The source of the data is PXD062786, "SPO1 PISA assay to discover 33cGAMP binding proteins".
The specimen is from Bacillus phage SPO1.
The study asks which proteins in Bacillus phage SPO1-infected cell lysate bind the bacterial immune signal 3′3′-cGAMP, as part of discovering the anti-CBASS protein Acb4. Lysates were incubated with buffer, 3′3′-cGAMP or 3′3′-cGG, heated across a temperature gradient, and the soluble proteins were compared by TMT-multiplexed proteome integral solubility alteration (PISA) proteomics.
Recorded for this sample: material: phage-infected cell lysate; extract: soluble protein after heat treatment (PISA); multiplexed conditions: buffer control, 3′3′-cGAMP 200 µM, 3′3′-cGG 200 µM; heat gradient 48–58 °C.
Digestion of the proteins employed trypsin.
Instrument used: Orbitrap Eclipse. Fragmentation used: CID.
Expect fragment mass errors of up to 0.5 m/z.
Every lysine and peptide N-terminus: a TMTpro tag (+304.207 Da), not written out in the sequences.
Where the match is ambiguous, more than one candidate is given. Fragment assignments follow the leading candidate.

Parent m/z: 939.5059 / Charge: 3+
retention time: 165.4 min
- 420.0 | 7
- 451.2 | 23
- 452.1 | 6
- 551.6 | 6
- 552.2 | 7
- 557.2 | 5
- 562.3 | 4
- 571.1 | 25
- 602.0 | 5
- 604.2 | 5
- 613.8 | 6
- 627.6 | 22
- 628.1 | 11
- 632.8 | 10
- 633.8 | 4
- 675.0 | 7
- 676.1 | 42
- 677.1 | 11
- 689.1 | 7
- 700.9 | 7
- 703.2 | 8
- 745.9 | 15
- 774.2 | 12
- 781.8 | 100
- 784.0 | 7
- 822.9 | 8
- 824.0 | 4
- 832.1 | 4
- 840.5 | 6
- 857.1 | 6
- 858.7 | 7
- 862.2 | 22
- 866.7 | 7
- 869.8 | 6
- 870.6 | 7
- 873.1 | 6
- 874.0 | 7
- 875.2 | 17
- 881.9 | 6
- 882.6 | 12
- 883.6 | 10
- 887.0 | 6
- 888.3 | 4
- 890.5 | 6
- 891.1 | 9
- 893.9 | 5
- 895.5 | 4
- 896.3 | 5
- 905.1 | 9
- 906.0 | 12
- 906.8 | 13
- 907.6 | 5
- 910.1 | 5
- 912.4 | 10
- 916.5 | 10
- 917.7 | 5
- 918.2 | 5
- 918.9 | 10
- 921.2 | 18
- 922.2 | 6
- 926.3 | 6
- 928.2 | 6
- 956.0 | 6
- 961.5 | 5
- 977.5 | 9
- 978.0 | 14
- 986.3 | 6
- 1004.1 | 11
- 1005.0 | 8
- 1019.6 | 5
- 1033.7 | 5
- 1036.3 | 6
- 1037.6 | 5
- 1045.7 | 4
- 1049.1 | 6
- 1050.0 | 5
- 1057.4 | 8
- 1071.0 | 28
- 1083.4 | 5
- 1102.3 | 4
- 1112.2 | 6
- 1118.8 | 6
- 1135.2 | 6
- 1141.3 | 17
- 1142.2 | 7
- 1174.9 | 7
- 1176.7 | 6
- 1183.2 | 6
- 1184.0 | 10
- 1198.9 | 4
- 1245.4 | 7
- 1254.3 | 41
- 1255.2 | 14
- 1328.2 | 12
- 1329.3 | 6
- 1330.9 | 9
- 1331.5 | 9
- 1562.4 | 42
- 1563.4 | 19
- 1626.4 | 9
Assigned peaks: y1+ +K (451.2), y3+ +PQ (676.1), y4+ +W (862.2), y10+ (1562.4), y10++ (781.8), y12++ +HL (906.8), y15++ +ATE (1057.4), y18++ +ALV (1198.9), b1+ +D (420.0), b3+ +AL (604.2), b4+ +V (703.2), b5+ +A (774.2), b6+ +T (875.2), b7+ +E (1004.1), b8+ +H (1141.3), b8++ (571.1), b9+ +L (1254.3), b9++ (627.6), b14++ (928.2), b15++ +V (978.0), b16++ +W (1071.0), b18++ +PQ (1184.0), b7-H2O+ (986.3), y1+ isotope (452.1), y3+ isotope (677.1), b7+ isotope (1005.0), b8+ isotope (1142.2), b9+ isotope (1255.2), y10+ isotope (1563.4)
Proposed sequence: DALVATEHLPPYEDVWPQK, secure
Elemental formula: C118[13C]14H200N26[15N]4O37 | Calculated monoisotopic mass: 2815.5042 Da | Error: -2.9 ppm | Share of listed intensity explained: 53% | Backbone bonds with an ion: 12 of 18 | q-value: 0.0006 | Precursor neutral mass: 2815.496 Da | Residues the ladder does not order: A2-L3, P10-D14, P17-Q18